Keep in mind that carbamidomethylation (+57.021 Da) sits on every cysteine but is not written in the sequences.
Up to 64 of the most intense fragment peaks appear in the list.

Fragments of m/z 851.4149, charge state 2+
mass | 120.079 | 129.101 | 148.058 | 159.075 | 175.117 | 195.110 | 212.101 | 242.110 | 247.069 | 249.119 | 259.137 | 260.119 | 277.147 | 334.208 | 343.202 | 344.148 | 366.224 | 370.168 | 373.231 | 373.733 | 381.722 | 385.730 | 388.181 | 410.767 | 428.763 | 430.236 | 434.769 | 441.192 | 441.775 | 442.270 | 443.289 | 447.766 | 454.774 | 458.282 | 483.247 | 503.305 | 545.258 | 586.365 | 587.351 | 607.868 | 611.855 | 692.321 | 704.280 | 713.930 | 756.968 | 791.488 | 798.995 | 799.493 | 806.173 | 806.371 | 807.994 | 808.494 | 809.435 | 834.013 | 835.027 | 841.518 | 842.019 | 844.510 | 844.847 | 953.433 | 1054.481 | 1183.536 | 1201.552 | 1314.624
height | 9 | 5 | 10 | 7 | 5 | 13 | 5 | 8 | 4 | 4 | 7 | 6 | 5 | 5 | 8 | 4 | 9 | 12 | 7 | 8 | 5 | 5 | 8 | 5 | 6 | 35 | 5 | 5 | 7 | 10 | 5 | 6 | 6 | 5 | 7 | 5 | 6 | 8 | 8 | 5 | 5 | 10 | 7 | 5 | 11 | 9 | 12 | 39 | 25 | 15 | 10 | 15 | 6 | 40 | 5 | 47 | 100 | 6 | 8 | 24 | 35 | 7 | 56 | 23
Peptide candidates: {"TGTQLFTFNFDSPAR": 0.99}
PTMs: none
Molecular formula: C77H112N20O24
Monoisotopic mass: 1700.8158 Da
Neutral mass: 1700.815 Da
Interpreted peaks: Imm-F at 120.079 | b(2) at 159.075 | y(1) at 175.117 | b(3)-H2O at 242.110 | b(3) at 260.119 | y(3) at 343.202 | b(4)-H2O at 370.168 | b(4) at 388.181 | y(4) at 430.236 | b(5)-H2O at 483.247 | y(5) at 545.258 | y(6) at 692.321 | y(7) at 806.371 | y(8) at 953.433 | y(9) at 1054.481 | y(10)-H2O at 1183.536 | y(10) at 1201.552 | y(11) at 1314.624

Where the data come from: The sample: organism: Nicotiana benthamiana. The digestion used trypsin. MS/MS on Orbitrap Exploris 480, fragmentation by HCD.